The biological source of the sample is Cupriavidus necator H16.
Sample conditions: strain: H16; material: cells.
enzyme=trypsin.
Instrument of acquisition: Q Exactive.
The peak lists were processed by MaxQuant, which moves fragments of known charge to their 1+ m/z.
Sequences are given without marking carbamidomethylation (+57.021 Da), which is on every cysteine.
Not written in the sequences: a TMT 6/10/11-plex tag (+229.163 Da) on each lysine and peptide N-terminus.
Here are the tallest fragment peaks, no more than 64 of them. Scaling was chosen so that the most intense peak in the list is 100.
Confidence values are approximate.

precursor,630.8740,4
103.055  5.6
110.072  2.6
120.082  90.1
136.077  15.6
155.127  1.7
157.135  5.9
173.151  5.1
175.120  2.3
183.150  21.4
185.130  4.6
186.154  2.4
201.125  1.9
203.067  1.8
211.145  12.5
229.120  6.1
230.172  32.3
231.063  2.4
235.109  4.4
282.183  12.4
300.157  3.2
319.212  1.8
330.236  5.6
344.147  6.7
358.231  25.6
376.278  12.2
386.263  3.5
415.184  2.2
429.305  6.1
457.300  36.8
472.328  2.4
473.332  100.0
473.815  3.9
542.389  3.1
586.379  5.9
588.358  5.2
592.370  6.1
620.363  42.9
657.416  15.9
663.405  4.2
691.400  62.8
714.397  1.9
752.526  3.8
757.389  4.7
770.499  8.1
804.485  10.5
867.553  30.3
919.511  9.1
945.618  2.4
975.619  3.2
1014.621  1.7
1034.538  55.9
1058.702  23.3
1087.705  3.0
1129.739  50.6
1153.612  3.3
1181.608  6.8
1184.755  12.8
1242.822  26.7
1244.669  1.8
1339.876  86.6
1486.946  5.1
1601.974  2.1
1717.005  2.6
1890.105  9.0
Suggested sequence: QVYALDDFPLAIKDPK, 0.99
Molecular formula: C110[13C]12H193N22[15N]3O31
Theoretical neutral mass: 2519.4608 Da
Precursor mass error: +2.4 ppm
Bond coverage: 15 of 15
Protein match: Nitrous-oxide reductase (nosZ, Q59105)
Protein's organism: Cupriavidus necator
Fragment assignments:
  120.082 imm(F)
  136.077 imm(Y)
  157.135 int AL-CO
  183.150 int PL-CO
  185.130 int AL
  201.125 int LD-CO
  203.067 int DD-CO
  211.145 int PL
  229.120 int LD
  230.172 intact tag
  231.063 int DD
  235.109 int YA
  282.183 int PLA
  300.157 int ALD
  330.236 a1
  344.147 int LDD
  358.231 b1
  376.278 y1
  415.184 int ALDD
  429.305 a2
  457.300 b2
  473.332 y2
  542.389 int AIK
  586.379 int IKD
  588.358 y3
  592.370 a3
  620.363 b3
  657.416 int AIKD
  663.405 a4
  691.400 b4
  752.526 int PLAIK
  804.485 b5
  867.553 int PLAIKD
  919.511 b6
  945.618 y4
  1034.538 b7
  1058.702 y5
  1129.739 y6
  1153.612 a8
  1181.608 b8
  1242.822 y7
  1339.876 y8
  1486.946 y9
  1601.974 y10
  1717.005 y11